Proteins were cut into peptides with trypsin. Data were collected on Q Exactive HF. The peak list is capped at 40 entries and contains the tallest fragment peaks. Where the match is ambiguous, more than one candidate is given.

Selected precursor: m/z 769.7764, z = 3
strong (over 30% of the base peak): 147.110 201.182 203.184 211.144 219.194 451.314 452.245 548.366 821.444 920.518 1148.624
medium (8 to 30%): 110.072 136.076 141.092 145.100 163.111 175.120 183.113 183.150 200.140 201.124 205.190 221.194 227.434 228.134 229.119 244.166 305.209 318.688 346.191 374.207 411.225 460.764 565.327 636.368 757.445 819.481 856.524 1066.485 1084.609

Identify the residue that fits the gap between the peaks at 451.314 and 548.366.
Spacing 97.052 -> proline (P), residue mass 97.053.

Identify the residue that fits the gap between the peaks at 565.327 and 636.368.
With a residue mass of 71.037, alanine (A) matches the gap of 71.041.

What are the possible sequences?
1) (+304.21)-M(+15.99)IAGQVLDINLAAEPK(+304.21) (0.99)

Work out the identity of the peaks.
intact tag at 305.209 | y1 at 451.314 | b1 at 452.245 | y2 at 548.366 | b2 at 565.327 | b3 at 636.368 | b5-CH4SO at 757.445 | y5 at 819.481 | b5 at 821.444 | b6 at 920.518 | b8 at 1148.624

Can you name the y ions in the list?
y1, y2 and y5.

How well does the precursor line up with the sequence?
The computed m/z is 769.7783; the error is therefore -2.4 ppm.

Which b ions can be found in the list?
b1, b2, b3, b5, b6 and b8.

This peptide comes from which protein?
Heteroous nuclear ribonucleoprotein C (HNRNPC, A0A452FP83), residues 74 to 89 (not unique: other genes encoding it, 4).